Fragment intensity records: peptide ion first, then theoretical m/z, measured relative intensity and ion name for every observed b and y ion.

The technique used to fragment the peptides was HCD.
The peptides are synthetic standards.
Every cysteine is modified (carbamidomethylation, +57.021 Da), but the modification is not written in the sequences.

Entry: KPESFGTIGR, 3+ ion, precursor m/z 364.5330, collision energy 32
173.116|40 y3++
175.119|340 y1+
226.155|230 b2+
232.140|999 y2+
345.224|619 y3+
355.198|90 b3+
442.230|300 b4+
446.272|160 y4+
503.294|230 y5+
589.298|90 b5+
646.320|130 b6+
747.367|50 b7+

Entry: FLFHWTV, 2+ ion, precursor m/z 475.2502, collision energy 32
110.071|619 imm H
118.086|769 y1+
219.134|999 y2+
261.160|420 b2+
405.213|180 y3+
542.272|450 y4+
545.287|450 b4+
689.341|649 y5+
731.366|190 b5+
802.425|360 y6+
832.414|230 b6+

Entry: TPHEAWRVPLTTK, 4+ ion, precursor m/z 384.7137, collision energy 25
147.113|90 y1+
175.108|20 y3++
248.160|70 y2+
280.176|10 y5++
326.503|70 b8+++
336.167|20 b3+
349.208|180 y3+
358.854|10 b9+++
407.761|20 y7++
439.717|60 b7++
446.582|170 y11+++
462.292|20 y4+
478.933|999 y12+++
489.251|280 b8++
500.801|60 y8++
536.319|50 y9++
537.778|40 b9++
559.345|30 y5+
594.320|50 b10++
600.840|140 y10++
644.844|20 b11++
669.370|110 y11++

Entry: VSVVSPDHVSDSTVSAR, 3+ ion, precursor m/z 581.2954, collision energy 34
175.119|70 y1+
187.108|370 b2+
246.156|20 y2+
286.176|110 b3+
333.188|60 y3+
385.245|10 b4+
432.257|40 y4+
529.765|340 y10++
533.304|40 y5+
587.278|80 y11++
620.336|220 y6+
635.805|629 y12++
679.321|869 y13++
728.855|280 y14++
735.363|100 y7+
778.389|190 y15++
821.415|20 b8+
821.905|280 y16++
822.395|999 y8+
921.464|360 y9+
1058.522|130 y10+
1173.549|80 y11+
1270.602|130 y12+
1357.634|50 y13+
1456.703|10 y14+

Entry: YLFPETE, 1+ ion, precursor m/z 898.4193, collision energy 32
148.060|60 y1+
249.108|370 y2+
277.155|340 b2+
378.151|60 y3+
424.223|30 b3+
475.203|999 y4+
622.272|260 y5+

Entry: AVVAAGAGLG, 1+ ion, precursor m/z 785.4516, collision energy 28
171.113|90 b2+
270.181|140 b3+
341.218|290 b4+
374.203|180 y5+
412.255|390 b5+
445.241|300 y6+
469.277|460 b6+
516.278|270 y7+
540.314|819 b7+
597.336|999 b8+
615.346|90 y8+
710.420|869 b9+

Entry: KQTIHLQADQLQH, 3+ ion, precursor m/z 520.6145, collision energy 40
156.077|999 y1+
257.161|40 b2+
284.135|50 y2+
304.679|90 b5++
358.208|20 b3+
361.221|20 b6++
397.219|50 y3+
425.251|30 b7++
460.769|20 b8++
471.293|70 b4+
518.283|110 b9++
525.278|20 y4+
545.275|20 y9++
582.312|70 b10++
608.352|150 b5+
640.305|40 y5+
652.341|20 y11++
711.342|70 y6+
721.436|70 b6+
839.401|20 y7+
952.485|50 y8+
1035.558|60 b9+
1163.617|30 b10+

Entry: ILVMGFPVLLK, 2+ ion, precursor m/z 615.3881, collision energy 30
147.113|30 y1+
227.175|999 b2+
260.197|30 y2+
326.244|280 b3+
373.281|60 y3+
452.770|30 y8++
457.284|10 b4+
502.304|30 y9++
514.306|50 b5+
569.402|250 y5+
716.471|80 y6+
758.427|40 b7+
773.492|599 y7+
857.495|30 b8+
904.532|689 y8+
1003.601|729 y9+
1116.685|80 y10+

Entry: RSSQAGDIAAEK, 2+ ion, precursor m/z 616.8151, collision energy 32
147.113|539 y1+
276.155|270 y2+
347.193|320 y3+
408.204|200 b8++
418.230|180 y4+
443.723|270 b9++
531.314|240 y5+
702.317|999 b7+
815.401|420 b8+
886.438|519 b9+
957.475|529 b10+
1086.517|410 b11+

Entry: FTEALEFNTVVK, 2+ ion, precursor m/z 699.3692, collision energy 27
147.113|120 y1+
246.181|130 y2+
249.123|480 b2+
345.250|60 y3+
378.166|210 b3+
446.297|90 y4+
449.203|330 b4+
475.271|40 y8++
560.340|180 y5+
562.287|100 b5+
575.311|30 y10++
625.835|40 y11++
691.330|70 b6+
707.409|589 y6+
836.451|999 y7+
949.535|769 y8+
1020.572|659 y9+
1053.489|10 b9+
1149.615|699 y10+
1250.663|100 y11+

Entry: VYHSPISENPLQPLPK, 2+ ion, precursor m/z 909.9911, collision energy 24
147.113|10 y1+
244.166|390 y2+
263.139|10 b2+
357.250|20 y3+
400.198|589 b3+
454.302|490 y4+
487.230|769 b4+
562.772|20 b10++
582.361|40 y5+
584.283|10 b5+
619.314|20 b11++
666.880|30 y12++
683.344|50 b12++
697.367|100 b6+
710.396|70 y13++
731.870|40 b13++
778.925|889 y14++
784.399|30 b7+
788.412|30 b14++
792.498|140 y7+
860.457|140 y15++
906.541|120 y8+
913.441|80 b8+
1027.484|140 b9+
1035.583|40 y9+
1122.615|130 y10+
1235.699|40 y11+
1237.621|70 b11+
1332.752|999 y12+
1365.680|350 b12+
1419.784|450 y13+
1462.733|10 b13+
1556.843|20 y14+
1575.817|190 b14+

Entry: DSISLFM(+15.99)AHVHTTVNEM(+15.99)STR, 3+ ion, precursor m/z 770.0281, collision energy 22
203.066|38 b2+
316.150|77 b3+
403.182|77 b4+
714.338|77 y12++
749.857|77 y13++
753.320|38 y6+
823.375|192 y14++
896.909|692 y15++
953.436|307 y8+
996.967|999 y17++
1053.509|77 y18++
1054.483|38 y9+